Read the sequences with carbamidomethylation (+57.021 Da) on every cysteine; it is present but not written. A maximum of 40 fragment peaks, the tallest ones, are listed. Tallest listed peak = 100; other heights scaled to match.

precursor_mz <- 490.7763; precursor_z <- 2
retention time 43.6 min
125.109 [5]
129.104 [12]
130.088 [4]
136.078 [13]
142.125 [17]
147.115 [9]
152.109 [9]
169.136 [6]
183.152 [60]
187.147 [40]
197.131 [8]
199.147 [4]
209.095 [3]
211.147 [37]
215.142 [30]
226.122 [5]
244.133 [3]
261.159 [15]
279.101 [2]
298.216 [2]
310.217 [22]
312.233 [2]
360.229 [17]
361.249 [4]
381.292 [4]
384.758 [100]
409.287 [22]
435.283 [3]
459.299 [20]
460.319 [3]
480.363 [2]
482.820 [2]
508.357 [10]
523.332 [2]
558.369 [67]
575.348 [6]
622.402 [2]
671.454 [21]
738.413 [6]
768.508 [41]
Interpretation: EIYDVTLK
Posterior probability: 90%
Mods: none; Molecular formula: C45H73N9O15; Cleavages seen: 5 of 7; Measured neutral mass: 979.538 Da
Marked peaks: 129.104 = y1-H2O, 130.088 = y1-NH3, 136.078 = imm(Y), 147.115 = y1, 215.142 = a2, 361.249 = y3, 460.319 = y4, 575.348 = y5, 738.413 = y6

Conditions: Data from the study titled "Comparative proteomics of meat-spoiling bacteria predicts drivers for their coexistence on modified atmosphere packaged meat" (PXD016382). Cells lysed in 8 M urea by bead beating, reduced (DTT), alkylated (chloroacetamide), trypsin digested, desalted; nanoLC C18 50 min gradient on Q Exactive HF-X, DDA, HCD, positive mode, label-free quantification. Conditions of this sample: material: bacterial cells; medium: meat simulation medium; time: exponential growth phase. The protease here was trypsin. Fragmentation was carried out by HCD, with Q Exactive HF-X as the instrument.